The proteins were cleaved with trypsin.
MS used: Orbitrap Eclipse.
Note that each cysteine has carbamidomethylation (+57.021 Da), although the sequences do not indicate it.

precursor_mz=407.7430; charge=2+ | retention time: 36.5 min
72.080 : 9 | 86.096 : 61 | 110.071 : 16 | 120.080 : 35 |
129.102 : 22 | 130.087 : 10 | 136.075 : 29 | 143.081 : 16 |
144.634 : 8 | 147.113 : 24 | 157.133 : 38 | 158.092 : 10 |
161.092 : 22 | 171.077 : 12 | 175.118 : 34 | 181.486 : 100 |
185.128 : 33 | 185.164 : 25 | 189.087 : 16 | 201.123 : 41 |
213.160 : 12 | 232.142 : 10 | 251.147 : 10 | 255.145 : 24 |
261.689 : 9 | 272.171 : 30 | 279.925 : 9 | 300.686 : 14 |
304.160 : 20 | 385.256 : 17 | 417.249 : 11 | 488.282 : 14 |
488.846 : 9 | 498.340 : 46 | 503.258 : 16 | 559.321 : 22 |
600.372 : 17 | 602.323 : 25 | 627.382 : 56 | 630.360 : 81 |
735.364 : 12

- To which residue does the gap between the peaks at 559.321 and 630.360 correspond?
  It works out to 71.039, which fits alanine (A) (residue mass 71.037).

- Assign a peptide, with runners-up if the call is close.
  ALAAALER - confident, 99%

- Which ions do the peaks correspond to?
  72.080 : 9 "unassigned" | 86.096 : 61 "immonium L/I" | 110.071 : 16 "unassigned" | 120.080 : 35 "unassigned" |
129.102 : 22 "unassigned" | 130.087 : 10 "unassigned" | 136.075 : 29 "unassigned" | 143.081 : 16 "unassigned" |
144.634 : 8 "unassigned" | 147.113 : 24 "unassigned" | 157.133 : 38 "a2" | 158.092 : 10 "y1-NH3" |
161.092 : 22 "unassigned" | 171.077 : 12 "unassigned" | 175.118 : 34 "y1" | 181.486 : 100 "unassigned" |
185.128 : 33 "b2" | 185.164 : 25 "unassigned" | 189.087 : 16 "unassigned" | 201.123 : 41 "unassigned" |
213.160 : 12 "unassigned" | 232.142 : 10 "unassigned" | 251.147 : 10 "unassigned" | 255.145 : 24 "unassigned" |
261.689 : 9 "unassigned" | 272.171 : 30 "unassigned" | 279.925 : 9 "unassigned" | 300.686 : 14 "unassigned" |
304.160 : 20 "y2" | 385.256 : 17 "unassigned" | 417.249 : 11 "y3" | 488.282 : 14 "y4" |
488.846 : 9 "unassigned" | 498.340 : 46 "unassigned" | 503.258 : 16 "unassigned" | 559.321 : 22 "y5" |
600.372 : 17 "unassigned" | 602.323 : 25 "unassigned" | 627.382 : 56 "unassigned" | 630.360 : 81 "y6" |
735.364 : 12 "unassigned"